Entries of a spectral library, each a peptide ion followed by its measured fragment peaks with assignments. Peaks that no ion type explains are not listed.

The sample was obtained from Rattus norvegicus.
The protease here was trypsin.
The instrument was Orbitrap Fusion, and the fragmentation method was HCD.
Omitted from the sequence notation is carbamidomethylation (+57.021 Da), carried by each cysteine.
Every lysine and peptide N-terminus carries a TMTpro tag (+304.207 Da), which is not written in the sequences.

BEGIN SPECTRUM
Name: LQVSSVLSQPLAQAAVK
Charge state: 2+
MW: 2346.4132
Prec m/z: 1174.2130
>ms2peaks
183.149   78 internal PL-28
211.144   65 internal PL
282.181   100 internal PLA
305.214   341 intact tag
390.304   224 a1
410.240   133 internal QPLA
418.298   599 b1
451.320   1000 y1
481.277   68 internal PLAQA
518.362   68 a2
546.357   696 b2
550.388   360 y2
552.314   92 internal PLAQAA
617.430   94 a3
621.426   392 y3
645.425   476 b3
692.463   313 y4
732.457   251 b4
791.495   57 a5
801.480   193 b5-18
803.495   61 y5-17
819.490   334 b5
820.522   144 y5
890.562   93 a6
891.559   163 y6
900.548   249 b6-18
918.558   396 b6
1031.642   340 b7
1100.666   82 b8-18
1101.695   476 y8
1118.675   204 b8
1218.741   39 a9
1228.723   195 b9-18
1246.734   172 b9
1316.789   63 y10
1429.868   56 y11
END SPECTRUM
Reliability: very strong, 99%